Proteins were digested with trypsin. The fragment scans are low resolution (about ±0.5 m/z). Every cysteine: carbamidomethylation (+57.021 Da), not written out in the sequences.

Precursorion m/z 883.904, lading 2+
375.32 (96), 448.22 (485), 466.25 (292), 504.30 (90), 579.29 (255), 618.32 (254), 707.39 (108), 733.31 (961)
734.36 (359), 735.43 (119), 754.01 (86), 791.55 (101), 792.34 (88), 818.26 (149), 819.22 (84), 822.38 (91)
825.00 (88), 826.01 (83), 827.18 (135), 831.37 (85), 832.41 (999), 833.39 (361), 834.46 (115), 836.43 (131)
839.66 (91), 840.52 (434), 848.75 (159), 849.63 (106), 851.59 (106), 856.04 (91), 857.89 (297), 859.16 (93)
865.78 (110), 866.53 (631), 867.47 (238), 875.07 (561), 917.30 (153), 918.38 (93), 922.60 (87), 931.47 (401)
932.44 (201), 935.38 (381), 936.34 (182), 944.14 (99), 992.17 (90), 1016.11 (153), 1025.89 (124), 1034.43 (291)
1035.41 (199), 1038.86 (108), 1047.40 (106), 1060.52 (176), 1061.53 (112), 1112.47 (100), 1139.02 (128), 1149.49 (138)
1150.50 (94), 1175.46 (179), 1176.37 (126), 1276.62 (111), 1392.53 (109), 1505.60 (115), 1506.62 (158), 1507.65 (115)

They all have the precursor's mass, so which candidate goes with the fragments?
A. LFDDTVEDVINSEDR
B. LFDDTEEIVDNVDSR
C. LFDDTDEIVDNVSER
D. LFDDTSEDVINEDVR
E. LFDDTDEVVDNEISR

(E)

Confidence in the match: 99%
Marked peaks:
375.32: y3
466.25: y8^2
504.30: y4
618.32: y5
707.39: b6
733.31: y6
734.36: y6 isotope
754.01: y13^2
818.26: b7-H2O
819.22: b7-H2O isotope
832.41: y7
833.39: y7 isotope
836.43: b7
875.07: prec-H2O^2
917.30: b8-H2O
918.38: b8-H2O isotope
931.47: y8
932.44: y8 isotope
935.38: b8
936.34: b8 isotope
1034.43: b9
1035.41: b9 isotope
1060.52: y9
1061.53: y9 isotope
1149.49: b10
1150.50: b10 isotope
1175.46: y10
1176.37: y10 isotope
1276.62: y11
1392.53: b12
1505.60: b13
1506.62: y13
1507.65: y13 isotope